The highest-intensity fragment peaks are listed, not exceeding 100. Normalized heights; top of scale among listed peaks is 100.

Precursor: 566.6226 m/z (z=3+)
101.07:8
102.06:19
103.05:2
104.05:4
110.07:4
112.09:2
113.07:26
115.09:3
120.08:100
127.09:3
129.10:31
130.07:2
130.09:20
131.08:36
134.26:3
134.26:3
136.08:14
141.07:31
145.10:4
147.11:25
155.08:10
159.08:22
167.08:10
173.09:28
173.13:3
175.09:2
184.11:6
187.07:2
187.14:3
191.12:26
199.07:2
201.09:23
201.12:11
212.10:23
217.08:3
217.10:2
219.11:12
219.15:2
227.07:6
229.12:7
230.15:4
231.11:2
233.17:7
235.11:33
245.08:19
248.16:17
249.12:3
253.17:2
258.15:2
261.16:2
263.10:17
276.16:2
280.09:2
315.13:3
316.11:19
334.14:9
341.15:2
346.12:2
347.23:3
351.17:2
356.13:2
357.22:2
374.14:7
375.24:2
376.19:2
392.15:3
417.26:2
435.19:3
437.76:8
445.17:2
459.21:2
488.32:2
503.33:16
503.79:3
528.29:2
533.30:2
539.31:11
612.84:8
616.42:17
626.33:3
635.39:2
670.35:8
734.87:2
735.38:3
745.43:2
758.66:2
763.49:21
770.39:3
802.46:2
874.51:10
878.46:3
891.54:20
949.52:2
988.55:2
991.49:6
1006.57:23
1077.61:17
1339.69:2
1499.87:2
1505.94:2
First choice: GTAEDFADQFLRVTK [0.99]
Mods: none | Formula: C75H116N20O25 | Theoretical neutral mass: 1696.8420 Da | Share of listed intensity explained: 82% | Backbone bonds with an ion: 13 of 14 | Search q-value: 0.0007 | Protein: Surfeit locus protein 4 (Surf4, Q64310) | Location: 8-22 | Precursor neutral mass: 1696.846 Da | Specificity: one end was not made by the enzyme
Matched peaks: 147.11 y1, 248.16 y2, 347.23 y3, 503.33 y4, 616.42 y5, 763.49 y6, 891.54 y7, 1006.57 y8, 503.79 y8^2+, 1077.61 y9, 539.31 y9^2+, 612.84 y10^2+, 670.35 y11^2+, 734.87 y12^2+, 770.39 y13^2+, 159.08 b2, 129.10 y1-H2O, 130.09 y1-NH3, 230.15 y2-H2O, 874.51 y7-NH3, 437.76 y7-NH3^2+, 988.55 y8-H2O, 141.07 b2-H2O, 212.10 b3-H2O, 341.15 b4-H2O, 131.08 a2, 145.10 internal TA-CO, 155.08 internal TA-H2O, 173.09 internal TA, 173.13 internal VT-CO, 187.07 internal AD, 191.12 internal FA-CO, 201.09 internal AE, 201.12 internal VT, 217.08 internal ED-CO, 219.11 internal FA, 227.07 internal ED-H2O, 233.17 internal FL-CO, 235.11 internal DF-CO, 245.08 internal ED, 261.16 internal FL, 263.10 internal DF, 315.13 internal ADQ, 316.11 internal AED, 334.14 internal DFA, 357.22 internal RVT, 374.14 internal EDF-H2O, 392.15 internal EDF, 417.26 internal FLR, 101.07 immonium Q, 102.06 immonium E, 112.09 immonium R-NH3, 120.08 immonium F, 735.38 y12^2+ isotope

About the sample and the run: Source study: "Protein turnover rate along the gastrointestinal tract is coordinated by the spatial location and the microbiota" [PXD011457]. Organism(s): Mus musculus. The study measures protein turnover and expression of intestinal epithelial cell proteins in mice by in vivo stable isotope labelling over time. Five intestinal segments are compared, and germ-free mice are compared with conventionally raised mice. Sample conditions: fraction: SAX fraction pH 3. Proteins were proteolysed with trypsin. The experiment used HCD for fragmentation.